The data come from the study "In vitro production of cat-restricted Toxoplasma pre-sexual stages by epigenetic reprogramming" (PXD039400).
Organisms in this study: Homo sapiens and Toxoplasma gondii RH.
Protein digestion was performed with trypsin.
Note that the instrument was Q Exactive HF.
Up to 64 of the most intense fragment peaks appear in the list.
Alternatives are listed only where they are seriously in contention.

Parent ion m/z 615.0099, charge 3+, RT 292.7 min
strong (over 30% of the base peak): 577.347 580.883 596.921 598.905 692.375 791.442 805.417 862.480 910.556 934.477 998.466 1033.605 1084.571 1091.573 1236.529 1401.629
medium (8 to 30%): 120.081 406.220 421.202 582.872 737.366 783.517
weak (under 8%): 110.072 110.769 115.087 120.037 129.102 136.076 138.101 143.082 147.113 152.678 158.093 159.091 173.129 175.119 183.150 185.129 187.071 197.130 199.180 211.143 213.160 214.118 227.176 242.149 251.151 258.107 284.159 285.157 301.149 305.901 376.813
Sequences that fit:
#1 AAAAAPSVLTQAVDAALFR (prob. 0.99)
Mods: none
Molecular formula: C82H135N23O25
Calculated monoisotopic mass: 1841.9999 Da
Share of listed intensity explained: 26%
Neutral mass: 1842.008 Da
Order not fixed by the main ion series: A5-L9, T10-Q11, A15-F18
Fragment assignments: 115.087 a2, 120.081 imm(F), 143.082 b2, 158.093 y1-NH3, 175.119 y1, 214.118 b3, 258.107 int DAA, 284.159 int PSV, 285.157 b4, 301.149 int TQA, 577.347 y5, 692.375 y6, 791.442 y7, 862.480 y8, 1091.573 y10